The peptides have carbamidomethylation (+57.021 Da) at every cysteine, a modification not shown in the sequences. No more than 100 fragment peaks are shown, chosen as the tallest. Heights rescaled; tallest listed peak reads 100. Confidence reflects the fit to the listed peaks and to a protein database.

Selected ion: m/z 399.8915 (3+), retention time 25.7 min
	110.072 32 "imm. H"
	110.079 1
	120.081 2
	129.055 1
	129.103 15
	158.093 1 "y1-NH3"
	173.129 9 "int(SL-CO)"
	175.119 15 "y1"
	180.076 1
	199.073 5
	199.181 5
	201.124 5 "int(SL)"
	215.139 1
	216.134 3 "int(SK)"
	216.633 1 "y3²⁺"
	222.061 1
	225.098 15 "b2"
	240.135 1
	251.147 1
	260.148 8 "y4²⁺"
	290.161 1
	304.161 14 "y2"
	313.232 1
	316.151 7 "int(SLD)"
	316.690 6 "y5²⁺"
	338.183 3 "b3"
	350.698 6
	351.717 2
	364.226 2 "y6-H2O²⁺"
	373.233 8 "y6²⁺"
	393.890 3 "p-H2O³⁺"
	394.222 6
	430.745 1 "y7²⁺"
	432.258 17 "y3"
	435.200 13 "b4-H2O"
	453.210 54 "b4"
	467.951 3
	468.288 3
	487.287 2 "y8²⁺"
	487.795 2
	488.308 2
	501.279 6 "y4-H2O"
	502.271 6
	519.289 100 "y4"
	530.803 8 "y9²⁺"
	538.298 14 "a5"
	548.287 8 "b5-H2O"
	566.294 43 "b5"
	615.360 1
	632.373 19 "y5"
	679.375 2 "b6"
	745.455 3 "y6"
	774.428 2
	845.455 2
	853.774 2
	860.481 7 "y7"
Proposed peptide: HSLDLLSKER
Confidence: 99%
PTMs: none
Share of listed intensity explained: 85%
Backbone bonds with an ion: 9 of 9
From protein: Coiled-coil domain-containing protein 89 (CCDC89, Q8N998)
Position in protein: 354-363
Taxon: Homo sapiens
Residues the ladder does not order: none

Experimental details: The biological source of the sample is Homo sapiens. Protein digestion was performed with trypsin. Ion dissociation was performed by HCD.